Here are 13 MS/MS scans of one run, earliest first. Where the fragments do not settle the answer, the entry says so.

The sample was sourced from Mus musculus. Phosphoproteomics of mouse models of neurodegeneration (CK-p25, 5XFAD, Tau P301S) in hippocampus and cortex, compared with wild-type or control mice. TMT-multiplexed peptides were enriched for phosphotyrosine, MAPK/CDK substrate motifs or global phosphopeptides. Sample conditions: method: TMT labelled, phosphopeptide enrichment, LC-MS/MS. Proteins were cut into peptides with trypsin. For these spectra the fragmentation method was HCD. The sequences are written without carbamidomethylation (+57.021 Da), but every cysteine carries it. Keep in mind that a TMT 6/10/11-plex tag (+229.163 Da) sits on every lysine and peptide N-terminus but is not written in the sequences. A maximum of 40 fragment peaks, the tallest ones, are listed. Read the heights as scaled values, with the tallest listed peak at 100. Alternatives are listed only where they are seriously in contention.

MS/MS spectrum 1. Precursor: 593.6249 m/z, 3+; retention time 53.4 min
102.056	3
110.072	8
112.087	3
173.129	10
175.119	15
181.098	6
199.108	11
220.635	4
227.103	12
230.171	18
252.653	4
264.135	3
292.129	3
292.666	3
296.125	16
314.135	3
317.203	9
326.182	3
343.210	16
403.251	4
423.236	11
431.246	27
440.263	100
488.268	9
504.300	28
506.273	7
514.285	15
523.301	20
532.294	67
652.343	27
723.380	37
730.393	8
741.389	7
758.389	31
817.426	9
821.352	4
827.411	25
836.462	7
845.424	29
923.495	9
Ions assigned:
ion	m/z
immonium E	102.056
immonium R-17	112.087
y1	175.119
int. TP-18	181.098
int. TP	199.108
y4(2+)	220.635
int. PE	227.103
intact tag	230.171
int. PES-18	296.125
int. PES	314.135
b1	317.203
y3-17	326.182
y3	343.210
a2	403.251
y4-17	423.236
b2	431.246
y4	440.263
a3	504.300
b3-18	514.285
y5-98	523.301
b3	532.294
y6-98	652.343
y7-98	723.380
a5	730.393
b5	758.389
a6	817.426
y7	821.352
b6-18	827.411
y8-98	836.462
b6	845.424
y9-98	923.495
Best hit: SNTPESIAET(+79.97)PPAR
Confidence: very high
Other candidates: none close
Cleavages seen: 9 of 13

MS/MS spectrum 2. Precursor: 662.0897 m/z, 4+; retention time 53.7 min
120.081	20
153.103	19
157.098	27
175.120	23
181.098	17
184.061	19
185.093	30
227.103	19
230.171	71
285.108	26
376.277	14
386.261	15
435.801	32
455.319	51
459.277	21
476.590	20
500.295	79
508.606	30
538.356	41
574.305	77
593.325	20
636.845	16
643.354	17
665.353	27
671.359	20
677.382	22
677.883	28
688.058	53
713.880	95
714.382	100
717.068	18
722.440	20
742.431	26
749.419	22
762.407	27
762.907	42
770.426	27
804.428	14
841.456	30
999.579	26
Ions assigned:
ion	m/z
intact tag	230.171
y1	376.277
y3(2+)	435.801
b2	459.277
b3	574.305
b4	671.359
y8-98(2+)	677.382
y8-98(2+)+i	677.883
a5	742.431
b5	770.426
Best hit: TQDPVPPETPS(+79.97)DSDHKK
Confidence: low
Other candidates: TQDPVPPETPSDS(+79.97)DHKK - very low; TQDPVPPET(+79.97)PSDSDHKK - very low
The fragments leave the site open.

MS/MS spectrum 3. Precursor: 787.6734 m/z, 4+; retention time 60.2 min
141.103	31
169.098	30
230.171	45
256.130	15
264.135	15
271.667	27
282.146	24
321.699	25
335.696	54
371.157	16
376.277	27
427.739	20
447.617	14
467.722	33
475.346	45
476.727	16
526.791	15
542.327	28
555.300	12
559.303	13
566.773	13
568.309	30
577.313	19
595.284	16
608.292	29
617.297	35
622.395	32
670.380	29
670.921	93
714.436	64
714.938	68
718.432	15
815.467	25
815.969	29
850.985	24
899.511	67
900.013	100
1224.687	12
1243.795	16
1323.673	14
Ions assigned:
ion	m/z
int. PA-28	141.103
int. PA	169.098
intact tag	230.171
int. PAS	256.130
int. PSP-18	264.135
b3-98(2+)	271.667
int. PSP	282.146
b4-98(2+)	335.696
int. PASD	371.157
y1	376.277
b6-98(2+)	427.739
y8(3+)	447.617
b6-18(2+)	467.722
y2	475.346
b6(2+)	476.727
b8-98(2+)	526.791
b3-98	542.327
b8-18(2+)	566.773
b9-98(2+)	577.313
b9-18(2+)	617.297
y7(2+)	622.395
b4-98	670.380
y8(2+)	670.921
y9(2+)	714.436
y9(2+)+i	714.938
y4	718.432
y11(2+)	815.467
y11(2+)+i	815.969
y12(2+)	850.985
y13(2+)	899.511
y13(2+)+i	900.013
Best hit: RSS(+79.97)QPSPTTVPASDSPPAKQDVK
Confidence: moderate
Other candidates: RS(+79.97)SQPSPTTVPASDSPPAKQDVK - very low
The fragments leave the site open.

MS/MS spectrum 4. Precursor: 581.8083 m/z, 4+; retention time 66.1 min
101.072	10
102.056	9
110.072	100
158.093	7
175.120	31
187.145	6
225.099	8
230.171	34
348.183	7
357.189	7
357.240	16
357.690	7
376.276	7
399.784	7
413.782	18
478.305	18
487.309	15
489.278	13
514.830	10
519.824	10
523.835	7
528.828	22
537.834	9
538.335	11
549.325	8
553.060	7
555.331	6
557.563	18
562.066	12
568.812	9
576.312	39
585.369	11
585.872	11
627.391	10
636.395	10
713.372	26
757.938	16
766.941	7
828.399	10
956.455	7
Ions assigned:
ion	m/z
immonium Q	101.072
immonium E	102.056
immonium H	110.072
y1-17	158.093
y1	175.120
int. HS	225.099
intact tag	230.171
y6-18(2+)	348.183
y6(2+)	357.189
b3-98(2+)	357.240
b4-98(2+)	413.782
b5-98(2+)	478.305
y4	489.278
b6-98(2+)	528.828
b6-18(2+)	568.812
y5	576.312
b7-98(2+)	585.369
b7-98(2+)+i	585.872
y6	713.372
y7	828.399
y8	956.455
Best hit: GKS(+79.97)LETLTQDHSNTVR
Confidence: high
Other candidates: none close
Cleavages seen: 6 of 15

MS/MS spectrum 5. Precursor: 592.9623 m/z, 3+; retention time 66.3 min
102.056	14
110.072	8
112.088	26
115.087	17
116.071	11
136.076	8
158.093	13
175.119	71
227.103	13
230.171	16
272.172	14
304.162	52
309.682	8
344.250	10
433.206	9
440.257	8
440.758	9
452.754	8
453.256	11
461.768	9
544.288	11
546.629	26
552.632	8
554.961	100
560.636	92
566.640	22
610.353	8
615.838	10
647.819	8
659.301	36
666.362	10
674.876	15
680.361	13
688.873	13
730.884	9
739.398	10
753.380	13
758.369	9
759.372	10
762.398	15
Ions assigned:
ion	m/z
immonium E	102.056
immonium R-17	112.088
immonium Y	136.076
y1-17	158.093
y1	175.119
intact tag	230.171
y2	304.162
b3-98(2+)	309.682
y3	433.206
y5	659.301
y6	758.369
Best hit: RYS(+79.97)FRVPEEER
Confidence: high
Other candidates: RY(+79.97)SFRVPEEER - very low
The fragments leave the site open.
Cleavages seen: 5 of 10

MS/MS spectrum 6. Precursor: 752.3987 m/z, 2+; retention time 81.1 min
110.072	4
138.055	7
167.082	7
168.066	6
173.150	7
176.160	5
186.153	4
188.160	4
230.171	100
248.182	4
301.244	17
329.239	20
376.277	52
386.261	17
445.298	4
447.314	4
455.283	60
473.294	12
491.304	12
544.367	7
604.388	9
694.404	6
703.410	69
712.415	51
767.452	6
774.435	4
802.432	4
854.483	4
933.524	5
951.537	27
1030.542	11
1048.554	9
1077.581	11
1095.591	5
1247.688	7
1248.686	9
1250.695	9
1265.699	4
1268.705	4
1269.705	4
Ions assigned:
ion	m/z
intact tag	230.171
a1	301.244
b1	329.239
y1	376.277
b2	386.261
b3-98	455.283
y2-18	473.294
y2	491.304
y3	604.388
p-98(2+)	703.410
y4	767.452
b6-98	802.432
y5	854.483
y6-18	933.524
y6	951.537
b8-98	1030.542
y8-98	1077.581
Best hit: VGS(+79.97)PSYLDK
Confidence: very high
Other candidates: none close
Cleavages seen: 8 of 8

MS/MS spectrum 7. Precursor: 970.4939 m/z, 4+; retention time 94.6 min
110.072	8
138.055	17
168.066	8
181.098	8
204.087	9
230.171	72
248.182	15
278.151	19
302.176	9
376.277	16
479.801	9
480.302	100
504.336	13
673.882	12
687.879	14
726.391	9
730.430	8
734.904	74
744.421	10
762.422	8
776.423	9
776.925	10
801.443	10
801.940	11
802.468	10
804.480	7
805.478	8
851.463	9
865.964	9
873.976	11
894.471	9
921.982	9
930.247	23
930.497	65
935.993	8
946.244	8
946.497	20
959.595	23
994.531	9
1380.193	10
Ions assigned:
ion	m/z
intact tag	230.171
y1	376.277
b5(2+)	480.302
y2	504.336
b9(2+)	687.879
y10-17(2+)	726.391
y10(2+)	734.904
b10(2+)	744.421
y4	762.422
y11-98(2+)	776.423
y11-98(2+)+i	776.925
b11(2+)	801.443
b11(2+)+i	801.940
b12(2+)	865.964
b13(2+)	894.471
b5	959.595
Best hit: GSLKDPTGCLNEGM(+15.99)TPPT(+79.97)PPRNLEEEQK
Confidence: high
Other candidates: GSLKDPTGCLNEGM(+15.99)T(+79.97)PPTPPRNLEEEQK - very low
The fragments leave the site open.
Cleavages seen: 10 of 27

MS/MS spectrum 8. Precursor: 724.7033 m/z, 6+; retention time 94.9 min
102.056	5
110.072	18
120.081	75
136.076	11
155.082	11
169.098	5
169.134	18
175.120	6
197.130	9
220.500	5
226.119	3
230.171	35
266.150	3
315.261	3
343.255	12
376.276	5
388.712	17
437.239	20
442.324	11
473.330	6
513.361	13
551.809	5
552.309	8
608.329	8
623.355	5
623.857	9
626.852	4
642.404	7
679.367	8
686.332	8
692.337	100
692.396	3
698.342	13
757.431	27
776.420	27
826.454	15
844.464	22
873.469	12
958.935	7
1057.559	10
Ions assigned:
ion	m/z
immonium E	102.056
immonium H	110.072
immonium F	120.081
int. GP	155.082
int. PA	169.098
int. PV-28	169.134
y1	175.120
int. PV	197.130
int. PQ	226.119
intact tag	230.171
int. PPA	266.150
a1	315.261
b1	343.255
y8(2+)	388.712
y9(2+)	437.239
b2	442.324
b3	513.361
y6	608.329
b4	642.404
y7	679.367
b5	757.431
y8	776.420
b6-18	826.454
b6	844.464
y9	873.469
y11	1057.559
Best hit: LVAEDSFAGPVLQEKPSASS(+79.97)PQHSAVDPSPPAAGHAPR
Confidence: low
Other candidates: LVAEDSFAGPVLQEKPSASSPQHS(+79.97)AVDPSPPAAGHAPR - very low; LVAEDSFAGPVLQEKPSAS(+79.97)SPQHSAVDPSPPAAGHAPR - very low; LVAEDSFAGPVLQEKPS(+79.97)ASSPQHSAVDPSPPAAGHAPR - very low
The fragments leave the site open.

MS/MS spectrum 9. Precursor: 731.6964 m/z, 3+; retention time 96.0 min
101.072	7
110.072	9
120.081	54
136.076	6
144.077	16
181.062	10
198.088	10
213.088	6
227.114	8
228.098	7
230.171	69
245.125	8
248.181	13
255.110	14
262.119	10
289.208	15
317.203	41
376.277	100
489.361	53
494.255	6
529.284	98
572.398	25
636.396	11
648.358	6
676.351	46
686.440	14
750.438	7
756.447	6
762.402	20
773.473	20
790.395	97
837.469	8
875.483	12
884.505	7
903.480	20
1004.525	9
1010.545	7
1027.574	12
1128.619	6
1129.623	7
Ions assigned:
ion	m/z
immonium Q	101.072
immonium F	120.081
int. PD	213.088
intact tag	230.171
int. FN	262.119
a1	289.208
b1	317.203
y1	376.277
y2	489.361
b3	529.284
y3-64	572.398
y3	636.396
a4	648.358
b4	676.351
y4-64	686.440
y4	750.438
a5	762.402
y5-64	773.473
b5	790.395
y5	837.469
a6	875.483
b6	903.480
b7	1004.525
Best hit: SPDFNLTGS(+79.97)QSNM(+15.99)LK
Confidence: high
Other candidates: SPDFNLTGSQS(+79.97)NM(+15.99)LK - very low; SPDFNLT(+79.97)GSQSNM(+15.99)LK - very low
The fragments leave the site open.
Cleavages seen: 11 of 14

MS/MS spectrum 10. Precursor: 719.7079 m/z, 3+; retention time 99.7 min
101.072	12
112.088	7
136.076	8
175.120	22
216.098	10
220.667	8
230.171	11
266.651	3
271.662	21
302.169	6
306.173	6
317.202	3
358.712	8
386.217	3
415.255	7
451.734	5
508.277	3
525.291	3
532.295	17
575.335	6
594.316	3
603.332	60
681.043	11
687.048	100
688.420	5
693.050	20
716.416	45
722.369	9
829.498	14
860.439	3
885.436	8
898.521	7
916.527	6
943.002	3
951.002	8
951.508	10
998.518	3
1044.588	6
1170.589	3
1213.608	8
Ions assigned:
ion	m/z
immonium Q	101.072
immonium R-17	112.088
immonium Y	136.076
y1	175.120
int. SQ	216.098
intact tag	230.171
y4(2+)	271.662
y5-98(2+)	306.173
b1	317.202
y7-98(2+)	451.734
y8-98(2+)	508.277
y4-17	525.291
b3	532.295
a4	575.335
b4	603.332
p-98(3+)	687.048
a5	688.420
b5	716.416
b6	829.498
b7-18	898.521
b7	916.527
b15-98(2+)	943.002
b8	1044.588
Best hit: SSQALLSQLYQS(+79.97)PNRR
Confidence: very high
Other candidates: none close
Cleavages seen: 9 of 15

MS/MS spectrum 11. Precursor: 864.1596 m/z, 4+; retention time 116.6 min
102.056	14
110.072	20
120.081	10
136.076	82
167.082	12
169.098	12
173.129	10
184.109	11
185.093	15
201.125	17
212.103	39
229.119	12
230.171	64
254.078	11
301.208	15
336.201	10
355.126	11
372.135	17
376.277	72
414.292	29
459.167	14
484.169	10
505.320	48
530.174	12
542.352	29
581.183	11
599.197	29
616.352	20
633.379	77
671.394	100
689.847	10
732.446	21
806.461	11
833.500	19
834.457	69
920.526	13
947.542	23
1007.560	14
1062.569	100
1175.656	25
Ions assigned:
ion	m/z
immonium E	102.056
immonium Y	136.076
int. LS-28	173.129
int. PN-28	184.109
int. LS	201.125
int. PN	212.103
int. ID	229.119
intact tag	230.171
b1	301.208
int. PNC	372.135
y1	376.277
b2	414.292
int. PNCS	459.167
y2	505.320
b3	542.352
y3-17	616.352
y3	633.379
b4	671.394
y10(2+)	689.847
y4	732.446
a5	806.461
y5	833.500
b5	834.457
y6	920.526
b6	947.542
y7	1007.560
b7	1062.569
b8	1175.656
Best hit: AIQEYIDLSSDTEDVS(+79.97)PNCSSTVQEK
Confidence: low
Other candidates: AIQEYIDLSS(+79.97)DTEDVSPNCSSTVQEK - very low; AIQEYIDLS(+79.97)SDTEDVSPNCSSTVQEK - very low; AIQEYIDLSSDT(+79.97)EDVSPNCSSTVQEK - very low
The fragments leave the site open.

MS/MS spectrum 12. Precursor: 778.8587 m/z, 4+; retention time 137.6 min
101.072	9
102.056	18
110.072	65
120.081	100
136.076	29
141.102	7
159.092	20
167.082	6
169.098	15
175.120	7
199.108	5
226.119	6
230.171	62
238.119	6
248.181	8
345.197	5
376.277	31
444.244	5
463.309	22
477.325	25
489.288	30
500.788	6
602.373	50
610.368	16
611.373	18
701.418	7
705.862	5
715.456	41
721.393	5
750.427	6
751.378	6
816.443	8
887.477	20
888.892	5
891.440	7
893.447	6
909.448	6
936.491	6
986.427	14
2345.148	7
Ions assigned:
ion	m/z
immonium Q	101.072
immonium E	102.056
immonium H	110.072
immonium F	120.081
immonium W	159.092
intact tag	230.171
y1	376.277
y6(2+)	444.244
y2	477.325
b3	489.288
y7(2+)	500.788
b4	602.373
y4	701.418
b5	715.456
y5	816.443
y6	887.477
Best hit: TSALLFS(+79.97)S(+79.97)DEEDQWNIADSHTK
Confidence: high
Other candidates: none close
Cleavages seen: 9 of 21

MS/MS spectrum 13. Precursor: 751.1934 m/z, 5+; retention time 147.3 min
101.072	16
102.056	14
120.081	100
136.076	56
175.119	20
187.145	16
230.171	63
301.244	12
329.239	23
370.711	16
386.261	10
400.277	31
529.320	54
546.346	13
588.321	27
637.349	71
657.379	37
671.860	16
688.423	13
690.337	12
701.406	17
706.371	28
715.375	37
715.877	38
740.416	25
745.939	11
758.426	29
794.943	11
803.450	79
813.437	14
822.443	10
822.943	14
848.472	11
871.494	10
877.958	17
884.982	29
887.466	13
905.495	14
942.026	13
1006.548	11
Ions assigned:
ion	m/z
immonium Q	101.072
immonium E	102.056
immonium F	120.081
immonium Y	136.076
y1	175.119
intact tag	230.171
a1	301.244
b1	329.239
b2	400.277
b3	529.320
int. KDD	588.321
y9(2+)	637.349
b4	657.379
y10-98(2+)	671.860
b8(2+)	688.423
y6	690.337
int. IKDD	701.406
y11-98(2+)	715.375
y11-98(2+)+i	715.877
b5-18	740.416
b9(2+)	745.939
b5	758.426
b10-17(2+)	794.943
b10(2+)	803.450
y13-98(2+)	822.443
y13-98(2+)+i	822.943
b11(2+)	884.982
b6	905.495
Best hit: VAEQTFIKDDYLETLSS(+79.97)PKECGLGQR
Confidence: very high
Other candidates: none close
Cleavages seen: 13 of 25